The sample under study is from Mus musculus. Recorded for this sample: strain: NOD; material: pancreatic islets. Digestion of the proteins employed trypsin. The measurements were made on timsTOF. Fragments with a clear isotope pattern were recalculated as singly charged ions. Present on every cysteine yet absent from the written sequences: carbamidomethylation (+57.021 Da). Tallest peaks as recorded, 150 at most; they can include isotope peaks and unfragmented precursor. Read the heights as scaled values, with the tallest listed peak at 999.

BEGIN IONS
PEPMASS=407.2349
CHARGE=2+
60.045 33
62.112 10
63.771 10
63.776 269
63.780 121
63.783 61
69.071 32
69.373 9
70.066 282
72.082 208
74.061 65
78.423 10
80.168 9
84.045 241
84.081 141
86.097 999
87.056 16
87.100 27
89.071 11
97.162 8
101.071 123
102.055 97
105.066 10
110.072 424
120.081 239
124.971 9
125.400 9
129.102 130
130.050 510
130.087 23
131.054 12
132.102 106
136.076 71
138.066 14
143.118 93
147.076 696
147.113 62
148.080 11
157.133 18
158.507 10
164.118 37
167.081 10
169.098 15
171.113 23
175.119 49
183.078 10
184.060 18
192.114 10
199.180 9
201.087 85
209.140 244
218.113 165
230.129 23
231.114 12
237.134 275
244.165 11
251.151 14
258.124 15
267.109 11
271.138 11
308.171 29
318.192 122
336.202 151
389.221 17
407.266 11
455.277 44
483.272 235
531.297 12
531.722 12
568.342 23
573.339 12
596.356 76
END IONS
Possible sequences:
* HVVFIAQ: 95%
Chemical formula: C39H60N10O9 | Precursor error: +0.9 ppm | Intensity explained: 70% | Cleavages seen: 5 of 6 | Protein: Small ribosomal subunit protein eS7 (Rps7, P62082) | Protein positions: 91-97 | Neutral mass: 812.455 Da
Fragment assignments: imm V (72.082), imm Q-NH3 (84.045), imm L/I (86.097), imm L/I M+1 (87.100), imm Q (101.071), imm H (110.072), imm F (120.081), y1-NH3 (130.050), y1-NH3 M+1 (131.054), y1 (147.076), y1 M+1 (148.080), y2-NH3 (201.087), a2 (209.140), y2 (218.113), b2 (237.134), b3-H2O (318.192), b3 (336.202), a4 (455.277), b4 (483.272), b5 (596.356)